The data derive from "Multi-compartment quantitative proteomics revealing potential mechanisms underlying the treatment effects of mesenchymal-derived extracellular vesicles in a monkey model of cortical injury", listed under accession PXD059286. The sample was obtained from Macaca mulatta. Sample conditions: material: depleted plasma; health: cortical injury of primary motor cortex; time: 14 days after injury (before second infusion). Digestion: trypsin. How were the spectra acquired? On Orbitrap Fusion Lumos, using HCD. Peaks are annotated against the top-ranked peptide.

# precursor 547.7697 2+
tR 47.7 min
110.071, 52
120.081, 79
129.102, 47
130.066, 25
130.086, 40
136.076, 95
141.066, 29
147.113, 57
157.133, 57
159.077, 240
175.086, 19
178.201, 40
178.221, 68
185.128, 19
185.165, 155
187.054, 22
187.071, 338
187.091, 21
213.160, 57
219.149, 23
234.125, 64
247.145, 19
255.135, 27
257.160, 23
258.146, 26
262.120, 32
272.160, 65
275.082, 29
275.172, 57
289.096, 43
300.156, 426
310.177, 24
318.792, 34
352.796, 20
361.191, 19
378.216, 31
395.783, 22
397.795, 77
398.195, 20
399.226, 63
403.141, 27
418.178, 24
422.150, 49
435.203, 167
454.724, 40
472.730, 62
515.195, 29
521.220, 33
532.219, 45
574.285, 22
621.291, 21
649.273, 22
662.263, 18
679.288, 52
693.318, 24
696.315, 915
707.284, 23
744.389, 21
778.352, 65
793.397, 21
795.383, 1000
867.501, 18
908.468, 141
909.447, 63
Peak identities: y1 +K 147.113, y2 +Q 275.172, y3 +C(cam) 435.203, y5 +FN 696.315, y6 +V 795.383, y6 2+ 398.195, y7 +I 908.468, b2 +DA 187.071, b3 +I 300.156, b4 +V 399.226, y1-H2O 129.102, y1-NH3 130.086, y2-H2O 257.160, y2-NH3 258.146, y3-NH3 418.178, y4-NH3 532.219, y5-NH3 679.288, y6-NH3 778.352, a2 159.077, a3 272.160, int. AI-CO 157.133, int. AI 185.128, int. IV-CO 185.165, int. IV 213.160, int. VF-CO 219.149, int. FN-CO 234.125, int. VF 247.145, int. FN 262.120, int. NC(cam) 275.082, int. C(cam)Q 289.096, int. VFN 361.191, int. NC(cam)Q 403.141, int. FNC(cam) 422.150, int. VFNC(cam) 521.220, imm. F 120.081
Call: DAIVFNC(cam)QK - high
PTMs: carbamidomethylation on C7
Formula: C47H75N13O15S
Monoisotopic mass: 1093.5226 Da
Precursor error: +2.0 ppm
Explained intensity: 82%
Bond coverage: 6 of 8
Stretches of unproven order: D1-A2, F5-N6